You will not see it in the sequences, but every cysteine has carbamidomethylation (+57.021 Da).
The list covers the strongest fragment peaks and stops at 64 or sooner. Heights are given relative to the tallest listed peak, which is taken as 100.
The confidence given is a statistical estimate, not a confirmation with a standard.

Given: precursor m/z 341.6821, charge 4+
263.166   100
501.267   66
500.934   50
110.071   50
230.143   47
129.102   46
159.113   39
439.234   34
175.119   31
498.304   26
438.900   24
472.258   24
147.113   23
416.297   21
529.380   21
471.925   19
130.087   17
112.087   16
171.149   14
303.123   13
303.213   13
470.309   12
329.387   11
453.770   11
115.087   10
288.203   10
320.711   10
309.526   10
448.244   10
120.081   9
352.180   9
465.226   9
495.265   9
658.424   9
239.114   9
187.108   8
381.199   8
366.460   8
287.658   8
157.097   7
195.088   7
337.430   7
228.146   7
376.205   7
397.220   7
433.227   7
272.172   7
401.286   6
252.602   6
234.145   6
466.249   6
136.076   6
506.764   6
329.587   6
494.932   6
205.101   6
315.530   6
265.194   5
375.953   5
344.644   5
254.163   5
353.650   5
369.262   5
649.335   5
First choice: THHNDTELIRK, 0.99
Elemental formula: C57H94N20O19 | Calculated monoisotopic mass: 1362.7004 Da | Mass error: -0.8 ppm | Intensity explained: 26% | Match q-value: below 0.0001 | Precursor neutral mass: 1362.699 Da
Peak identities: 110.07 is imm H, 112.09 is imm R-NH3, 129.10 is y1-H2O+, 130.09 is y1-NH3+, 147.11 is y1+, 239.11 is b2+, 265.19 is y4++, 303.12 is b5++, 303.21 is y2+, 320.71 is y5-H2O++, 344.64 is b6-H2O++, 353.65 is b6++, 416.30 is y3+, 529.38 is y4+, 658.42 is y5+

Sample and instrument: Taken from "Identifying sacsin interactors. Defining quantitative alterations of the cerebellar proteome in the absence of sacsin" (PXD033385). Species in the dataset: Homo sapiens and Mus musculus. Conditions of this sample: strain: C57BL/6; material: cerebellum; genotype: wild type; extract: whole tissue lysate (8 M urea); method: Orbitrap Exploris 480. The peptides result from digestion with trypsin. Fragmentation = HCD.